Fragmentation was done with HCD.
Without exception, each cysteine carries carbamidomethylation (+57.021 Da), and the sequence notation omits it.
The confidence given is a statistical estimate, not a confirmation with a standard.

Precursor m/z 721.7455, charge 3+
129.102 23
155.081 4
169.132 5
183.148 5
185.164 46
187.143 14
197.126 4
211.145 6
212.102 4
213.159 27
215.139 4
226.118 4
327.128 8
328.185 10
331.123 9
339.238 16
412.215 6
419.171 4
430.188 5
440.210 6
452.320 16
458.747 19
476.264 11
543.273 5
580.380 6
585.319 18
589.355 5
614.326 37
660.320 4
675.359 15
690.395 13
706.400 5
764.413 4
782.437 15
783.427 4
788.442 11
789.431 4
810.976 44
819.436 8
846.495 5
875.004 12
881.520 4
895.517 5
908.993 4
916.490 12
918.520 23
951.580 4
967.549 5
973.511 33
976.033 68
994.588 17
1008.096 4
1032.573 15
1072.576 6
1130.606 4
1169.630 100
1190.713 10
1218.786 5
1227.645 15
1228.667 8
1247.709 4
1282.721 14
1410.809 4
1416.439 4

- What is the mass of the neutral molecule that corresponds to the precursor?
  2162.215 Da. Working: subtract the proton mass 1.00728 from the m/z, then multiply by 3.

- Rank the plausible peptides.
  VLDSGAPIKIPVGPETLGRIM (prob. 0.99)

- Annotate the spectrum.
  int GP = 155.081; int PV-CO = 169.132; int PI-CO = 183.148; a2 = 185.164; int TL-CO = 187.143; int PV = 197.126; int PI = 211.145; b2 = 213.159; int TL = 215.139; int GAP = 226.118; b3 = 328.185; int DSGA = 331.123; int PIK = 339.238; int PIKI = 452.320; y8++ = 458.747; y4 = 476.264; b6 = 543.273; y11++ = 585.319; y6 = 690.395; y15++ = 810.976; y7 = 819.436; y16++ = 846.495; y17++ = 875.004; y8 = 916.490; y18++ = 918.520; y9 = 973.511; y19++ = 976.033; b10 = 994.588; y20++ = 1032.573; y10 = 1072.576; y11 = 1169.630; b12 = 1190.713; y12 = 1282.721; y13 = 1410.809

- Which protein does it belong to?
  ATP synthase F(1) complex subunit beta, mitochondrial (ATP5F1B, P06576), residues 125 to 145.